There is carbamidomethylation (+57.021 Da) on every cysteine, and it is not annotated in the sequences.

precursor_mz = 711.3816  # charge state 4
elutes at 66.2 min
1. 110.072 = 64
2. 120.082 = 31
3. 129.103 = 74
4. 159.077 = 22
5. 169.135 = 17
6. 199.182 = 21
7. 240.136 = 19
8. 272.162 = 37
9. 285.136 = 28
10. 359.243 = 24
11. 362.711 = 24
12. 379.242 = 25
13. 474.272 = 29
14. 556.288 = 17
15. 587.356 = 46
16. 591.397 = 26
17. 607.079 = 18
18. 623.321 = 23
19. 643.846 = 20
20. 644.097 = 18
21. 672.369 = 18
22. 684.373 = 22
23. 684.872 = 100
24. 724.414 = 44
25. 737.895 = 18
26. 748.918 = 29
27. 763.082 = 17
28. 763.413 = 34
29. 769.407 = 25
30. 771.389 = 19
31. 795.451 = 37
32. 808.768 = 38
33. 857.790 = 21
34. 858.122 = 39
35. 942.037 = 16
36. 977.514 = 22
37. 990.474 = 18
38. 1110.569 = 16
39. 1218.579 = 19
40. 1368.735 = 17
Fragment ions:
110.072 imm(H)
120.082 imm(F)
159.077 b(2)
272.162 b(3)
285.136 int. FH
359.243 y(3)
362.711 y(6)^2+
474.272 y(4)
556.288 b(5)
587.356 y(5)
684.872 y(12)^2+
724.414 y(6)
737.895 b(13)^2+
748.918 y(13)^2+
763.082 y(20)^3+
763.413 y(20)^3+ isotope
795.451 y(7)
808.768 y(21)^3+
857.790 y(22)^3+
858.122 y(22)^3+ isotope
990.474 b(9)
1218.579 b(11)
1368.735 y(12)
Best hit: SAIFHFESAVEKKPTFEVAHLDLAR (confidence 99%)
Modifications: none; Formula: C131H200N34O37; Theoretical neutral mass: 2841.4814 Da; Mass error: +5.6 ppm; Intensity explained: 65%; Organism: Homo sapiens; Precursor neutral mass: 2841.497 Da; Stretches of unproven order: S1-A2, F6-A9, V10-E11, P14-V18, L23-R25

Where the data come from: The origin of the sample is Homo sapiens. Sample conditions: extract: whole proteome; method: triplex SILAC (light/medium/heavy), basic reversed-phase fractionation, Q Exactive; silac mix: light DMSO, medium lenalidomide 1 uM, heavy lenalidomide 10 uM; fraction: 18. The peptides result from digestion with trypsin. The fragmentation method was HCD.